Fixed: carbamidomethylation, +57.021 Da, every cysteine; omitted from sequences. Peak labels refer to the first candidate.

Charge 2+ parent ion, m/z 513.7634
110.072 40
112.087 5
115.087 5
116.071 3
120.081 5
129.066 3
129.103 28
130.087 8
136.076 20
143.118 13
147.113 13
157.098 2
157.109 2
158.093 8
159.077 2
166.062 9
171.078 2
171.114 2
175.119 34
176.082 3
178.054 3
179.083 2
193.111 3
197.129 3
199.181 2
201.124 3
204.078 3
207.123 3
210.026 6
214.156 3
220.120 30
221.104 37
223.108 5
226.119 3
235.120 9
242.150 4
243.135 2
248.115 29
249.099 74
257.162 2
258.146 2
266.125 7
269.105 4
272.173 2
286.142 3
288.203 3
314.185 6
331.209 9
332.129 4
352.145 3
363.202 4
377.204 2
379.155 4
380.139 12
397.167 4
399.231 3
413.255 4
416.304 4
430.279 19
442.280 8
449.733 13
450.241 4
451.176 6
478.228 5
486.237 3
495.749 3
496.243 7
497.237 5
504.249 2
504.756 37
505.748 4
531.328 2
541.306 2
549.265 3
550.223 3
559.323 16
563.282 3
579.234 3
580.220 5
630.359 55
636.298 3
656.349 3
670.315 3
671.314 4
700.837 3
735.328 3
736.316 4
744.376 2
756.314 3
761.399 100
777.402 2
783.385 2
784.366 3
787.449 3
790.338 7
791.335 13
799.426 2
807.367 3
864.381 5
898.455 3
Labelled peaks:
175.119	y1
331.209	y3
430.279	y4
559.323	y5
630.359	y6
761.399	y7
898.455	y8
449.733	y8(2+)
266.125	b2
397.167	b3
157.109	y1-18
158.093	y1-17
257.162	y2-17
314.185	y3-17
413.255	y4-17
541.306	y5-18
744.376	y7-17
248.115	b2-18
249.099	b2-17
379.155	b3-18
380.139	b3-17
451.176	b4-17
579.234	b5-18
580.220	b5-17
735.328	b7-18
736.316	b7-17
504.756	prec-18(2+)
129.103	internal VG-28
157.098	internal VG
269.105	internal HM
286.142	internal EVG
332.129	internal MAE
110.072	immonium H
112.087	immonium R-17
First choice: QHMAEVGVR (0.99)
Calculated monoisotopic mass: 1025.5076 Da | Error: +4.5 ppm | Backbone bonds with an ion: 7 of 8 | Neutral mass: 1025.512 Da | Order not fixed by the main ion series: G7-V8

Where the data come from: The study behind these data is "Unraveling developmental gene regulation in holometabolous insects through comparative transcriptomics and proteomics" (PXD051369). Sample organism: Bombyx mori. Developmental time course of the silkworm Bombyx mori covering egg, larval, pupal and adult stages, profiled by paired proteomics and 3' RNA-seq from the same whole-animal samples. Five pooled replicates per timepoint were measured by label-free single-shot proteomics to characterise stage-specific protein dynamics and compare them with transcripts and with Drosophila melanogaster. Sample conditions: material: whole animal; time: pupa, day 3 post-pupation; stage: pupa. The protein sample was treated with trypsin for digestion. For these measurements the instrument was Orbitrap Exploris 480 and fragmentation was done by HCD.